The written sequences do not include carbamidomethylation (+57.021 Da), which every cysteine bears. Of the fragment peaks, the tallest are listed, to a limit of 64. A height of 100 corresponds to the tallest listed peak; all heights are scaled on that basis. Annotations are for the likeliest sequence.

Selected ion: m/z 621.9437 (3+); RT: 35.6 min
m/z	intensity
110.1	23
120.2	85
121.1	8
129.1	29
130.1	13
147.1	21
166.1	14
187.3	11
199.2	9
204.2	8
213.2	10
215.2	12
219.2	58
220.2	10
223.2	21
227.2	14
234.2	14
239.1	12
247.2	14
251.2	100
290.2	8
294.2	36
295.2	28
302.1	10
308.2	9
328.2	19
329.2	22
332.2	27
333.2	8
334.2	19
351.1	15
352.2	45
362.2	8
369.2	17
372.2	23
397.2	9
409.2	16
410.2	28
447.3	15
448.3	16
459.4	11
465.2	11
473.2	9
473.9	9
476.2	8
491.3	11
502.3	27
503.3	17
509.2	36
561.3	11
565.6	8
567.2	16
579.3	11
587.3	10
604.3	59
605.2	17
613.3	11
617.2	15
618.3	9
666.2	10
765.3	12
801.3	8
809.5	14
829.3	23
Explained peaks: 147.1 = y1; 332.2 = y3; 502.3 = y5; 617.2 = y6; 809.5 = y14++; 247.2 = b2; 219.2 = a2; 110.1 = H immonium; 120.2 = F immonium
Putative peptide: FVM[Oxidation]SHEEENQDGLGQK [near certain, 99%]
PTMs: oxidation on M3
Bonds covered: 5 of 15
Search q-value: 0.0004
Residues whose order the peaks leave open: F1-V2, M3-Q10, G12-L13, G14-Q15

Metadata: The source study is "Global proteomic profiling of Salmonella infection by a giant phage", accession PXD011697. The sample is from Salmonella phage SPN3US. Recorded for this sample: material: cells; medium: M9CA medium with glucose. Digestion protease: trypsin. For these measurements the instrument was Orbitrap Fusion Lumos. MS2 resolution: low (0.5 m/z tolerance).